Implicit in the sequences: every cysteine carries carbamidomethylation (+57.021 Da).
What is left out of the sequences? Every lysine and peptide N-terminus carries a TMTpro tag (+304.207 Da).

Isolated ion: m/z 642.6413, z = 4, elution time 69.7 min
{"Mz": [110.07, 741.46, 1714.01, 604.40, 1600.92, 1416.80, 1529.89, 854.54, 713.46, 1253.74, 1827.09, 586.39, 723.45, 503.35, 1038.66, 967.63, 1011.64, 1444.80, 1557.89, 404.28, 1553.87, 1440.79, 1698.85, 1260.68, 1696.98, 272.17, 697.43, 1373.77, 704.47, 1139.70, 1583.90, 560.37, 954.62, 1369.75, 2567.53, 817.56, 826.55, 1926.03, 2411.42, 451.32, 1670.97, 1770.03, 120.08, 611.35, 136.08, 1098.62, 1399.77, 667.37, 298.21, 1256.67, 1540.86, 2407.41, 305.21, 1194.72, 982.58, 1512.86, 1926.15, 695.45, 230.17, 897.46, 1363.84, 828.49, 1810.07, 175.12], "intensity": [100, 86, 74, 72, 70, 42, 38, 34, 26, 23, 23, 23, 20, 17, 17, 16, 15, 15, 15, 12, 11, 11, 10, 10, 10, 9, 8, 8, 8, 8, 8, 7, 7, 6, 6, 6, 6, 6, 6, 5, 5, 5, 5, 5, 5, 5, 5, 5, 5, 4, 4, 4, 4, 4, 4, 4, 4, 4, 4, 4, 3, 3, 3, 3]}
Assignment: VVTHLLALYNQGHIKPR, probability 99%
Explained intensity: 81%
Cleavages seen: 16 of 16
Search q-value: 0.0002
Protein match: Synaptic vesicle membrane protein VAT-1 homolog (Vat1, Q3MIE4)
Organism: Rattus norvegicus
Precursor neutral mass: 2566.536 Da
Peak annotations: H immonium = 110.07 | Y immonium = 136.08 | y1 = 175.12 | y2 = 272.17 | internal LLA = 298.21 | tag ion = 305.21 | b1 = 404.28 | b2 = 503.35 | b3-H2O = 586.39 | b3 = 604.40 | y3 = 704.47 | a4 = 713.46 | b4-H2O = 723.45 | b4 = 741.46 | y4 = 817.56 | a5 = 826.55 | b5 = 854.54 | y5 = 954.62 | b6 = 967.63 | y14 2+ = 982.58 | y6 = 1011.64 | b7 = 1038.66 | y7 = 1139.70 | y8 = 1253.74 | y9-NH3 = 1399.77 | y9 = 1416.80 | y10-NH3 = 1512.86 | y10 = 1529.89 | y11-NH3 = 1583.90 | y11 = 1600.92 | y12-NH3 = 1696.98 | y12 = 1714.01 | y13-NH3 = 1810.07 | y13 = 1827.09 | precursor = 2567.53

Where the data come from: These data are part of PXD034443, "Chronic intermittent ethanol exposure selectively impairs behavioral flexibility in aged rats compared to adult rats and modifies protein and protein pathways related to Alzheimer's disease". Species sampled: Rattus norvegicus. Protein cleavage by trypsin. Spectra from Q Exactive HF.